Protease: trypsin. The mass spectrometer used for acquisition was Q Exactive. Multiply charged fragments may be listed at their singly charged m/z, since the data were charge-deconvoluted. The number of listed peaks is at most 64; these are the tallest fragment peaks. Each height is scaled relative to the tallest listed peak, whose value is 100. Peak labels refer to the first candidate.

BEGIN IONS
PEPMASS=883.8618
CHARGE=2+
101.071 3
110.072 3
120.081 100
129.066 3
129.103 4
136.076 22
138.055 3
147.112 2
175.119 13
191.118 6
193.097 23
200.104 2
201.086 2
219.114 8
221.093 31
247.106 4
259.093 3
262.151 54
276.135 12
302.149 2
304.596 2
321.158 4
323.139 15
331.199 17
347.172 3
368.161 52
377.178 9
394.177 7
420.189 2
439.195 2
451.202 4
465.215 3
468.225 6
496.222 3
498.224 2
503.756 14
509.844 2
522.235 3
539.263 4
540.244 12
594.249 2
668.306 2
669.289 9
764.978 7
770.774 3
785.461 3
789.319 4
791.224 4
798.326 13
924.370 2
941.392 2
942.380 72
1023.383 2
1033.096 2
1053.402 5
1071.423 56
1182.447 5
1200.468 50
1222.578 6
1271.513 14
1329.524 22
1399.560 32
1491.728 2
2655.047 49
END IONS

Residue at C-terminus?
The residue is arginine (R).

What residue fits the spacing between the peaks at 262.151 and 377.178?
A difference of 115.027 is observed; it matches asparagine (N) with deamidation, residue mass 115.027.

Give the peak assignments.
175.119 (y1 +R); 262.151 (y2 +S); 377.178 (y3 +N(deam)); 540.244 (y4 +Y); 669.289 (y5 +E); 798.326 (y6 +E); 942.380 (y8 +GS); 1071.423 (y9 +E); 1200.468 (y10 +E); 1271.513 (y11 +A); 1399.560 (y13 +AG); 221.093 (b2 +GY); 368.161 (b3 +F); 439.195 (b4 +A); 496.222 (b5 +G); 522.235 (y4-18); 924.370 (y8-18); 1053.402 (y9-18); 1182.447 (y10-18); 193.097 (a2); 468.225 (a5); 101.071 (AG-28 internal); 129.066 (AG internal); 191.118 (FA-28 internal); 200.104 (AGA internal); 201.086 (AE internal); 219.114 (FA internal); 259.093 (EE internal); 276.135 (FAG internal); 347.172 (FAGA internal); 120.081 (F immonium); 136.076 (Y immonium)

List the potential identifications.
  GYFAGAEEGSEEYN(deam)SR, 0.99

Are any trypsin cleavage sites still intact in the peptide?
Count: 0.

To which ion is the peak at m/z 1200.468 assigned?
The peak at m/z 1200.468 is y10: the last 10 residues (EEGSEEYNSR), charge 1+.

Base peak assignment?
The peak at m/z 120.081 is F immonium: the immonium ion of phenylalanine.

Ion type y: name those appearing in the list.
y1, y2, y3, y4, y5, y6, y8, y9, y10, y11 and y13.